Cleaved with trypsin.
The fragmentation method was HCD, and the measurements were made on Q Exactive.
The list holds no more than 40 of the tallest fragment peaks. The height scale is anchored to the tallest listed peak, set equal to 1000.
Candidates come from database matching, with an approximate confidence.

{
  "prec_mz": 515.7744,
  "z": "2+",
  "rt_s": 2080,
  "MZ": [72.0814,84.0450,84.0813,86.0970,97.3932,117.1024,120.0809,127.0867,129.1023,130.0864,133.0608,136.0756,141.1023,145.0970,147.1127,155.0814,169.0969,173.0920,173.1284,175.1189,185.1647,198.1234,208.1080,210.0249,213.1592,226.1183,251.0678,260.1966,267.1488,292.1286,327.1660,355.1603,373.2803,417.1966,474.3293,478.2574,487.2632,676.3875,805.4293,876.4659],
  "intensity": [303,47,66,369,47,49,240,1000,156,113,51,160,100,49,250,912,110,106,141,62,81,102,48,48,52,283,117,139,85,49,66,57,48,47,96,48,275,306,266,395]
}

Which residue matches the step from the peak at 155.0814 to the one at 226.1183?
Gap of 71.0369 observed, consistent with residue mass 71.0371 for alanine (A).

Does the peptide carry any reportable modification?
No, none.

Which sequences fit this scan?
{"GPAESDTLIK": "99%"}

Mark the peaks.
84.0450 E-H2O immonium | 84.0813 K-NH3 immonium | 86.0970 L/I immonium | 127.0867 a2 | 129.1023 y1-H2O | 130.0864 y1-NH3 | 141.1023 int PA-CO | 147.1127 y1 | 155.0814 b2 | 169.0969 int PA | 198.1234 a3 | 208.1080 b3-H2O | 226.1183 b3 | 260.1966 y2 | 327.1660 a4 | 355.1603 b4 | 373.2803 y3 | 417.1966 int SDTL | 474.3293 y4 | 478.2574 y9-H2O++ | 487.2632 y9++ | 676.3875 y6 | 805.4293 y7 | 876.4659 y8

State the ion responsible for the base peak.
The ion a2 gives the peak at m/z 127.0867; it corresponds to the first 2 residues (GP), charge 1+, minus CO.

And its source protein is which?
Glucose-6-phosphate 1-dehydrogenase (PLOB_00009937, A0ABN8NC68), residues 504 to 513.

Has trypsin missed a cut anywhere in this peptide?
Missed sites: 0.